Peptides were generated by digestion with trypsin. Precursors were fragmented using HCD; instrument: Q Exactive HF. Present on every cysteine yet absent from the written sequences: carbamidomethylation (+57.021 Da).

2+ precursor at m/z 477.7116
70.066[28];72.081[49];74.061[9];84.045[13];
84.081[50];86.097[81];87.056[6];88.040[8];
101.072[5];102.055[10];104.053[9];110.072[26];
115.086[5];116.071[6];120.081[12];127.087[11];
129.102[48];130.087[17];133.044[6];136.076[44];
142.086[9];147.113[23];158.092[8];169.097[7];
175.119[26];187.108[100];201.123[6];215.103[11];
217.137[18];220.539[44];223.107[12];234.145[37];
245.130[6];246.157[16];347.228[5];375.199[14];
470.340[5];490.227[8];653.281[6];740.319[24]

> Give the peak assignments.
y1 +R (175.12), y2 +A (246.16), y3 +E (375.20), y4 +D (490.23), y5 +Y (653.28), y6 +S (740.32), b2 +DV (215.10), y1-NH3 (158.09), a1 (88.04), a2 (187.11), imm. V (72.08), imm. E-H2O (84.05), imm. E (102.06), imm. Y (136.08)

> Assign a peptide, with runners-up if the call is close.
DVSYDEAR
Est. probability: 99%
Runners-up: none close

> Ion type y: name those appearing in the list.
y1, y2, y3, y4, y5 and y6.

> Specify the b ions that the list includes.
b2.

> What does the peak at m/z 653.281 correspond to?
m/z 653.281: y5, the last 5 residues (YDEAR), charge 1+.